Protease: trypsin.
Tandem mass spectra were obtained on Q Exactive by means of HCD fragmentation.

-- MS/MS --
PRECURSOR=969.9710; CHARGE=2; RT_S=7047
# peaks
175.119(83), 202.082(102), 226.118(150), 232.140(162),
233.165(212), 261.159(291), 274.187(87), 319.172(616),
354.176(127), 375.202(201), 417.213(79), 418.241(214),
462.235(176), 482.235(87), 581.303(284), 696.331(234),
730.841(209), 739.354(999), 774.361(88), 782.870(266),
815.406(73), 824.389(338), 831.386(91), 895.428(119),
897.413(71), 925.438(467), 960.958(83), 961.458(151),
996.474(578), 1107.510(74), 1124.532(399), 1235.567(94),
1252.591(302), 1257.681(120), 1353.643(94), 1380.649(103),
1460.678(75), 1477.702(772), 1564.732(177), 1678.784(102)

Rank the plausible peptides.
IFNSPQQQATQDYVSGR (0.99)

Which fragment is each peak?
- 175.119: y1
- 202.082: int NS
- 226.118: int PQ
- 232.140: y2
- 233.165: a2
- 261.159: b2
- 319.172: y3
- 354.176: int PQQ
- 375.202: b3
- 418.241: y4
- 462.235: b4
- 482.235: int PQQQ
- 581.303: y5
- 696.331: y6
- 730.841: y13-NH3++
- 739.354: y13++
- 774.361: y14-NH3++
- 782.870: y14++
- 815.406: b7
- 824.389: y7
- 831.386: y15-NH3++
- 925.438: y8
- 960.958: parent-H2O++
- 961.458: parent-NH3++
- 996.474: y9
- 1107.510: y10-NH3
- 1124.532: y10
- 1235.567: y11-NH3
- 1252.591: y11
- 1380.649: y12
- 1460.678: y13-NH3
- 1477.702: y13
- 1564.732: y14
- 1678.784: y15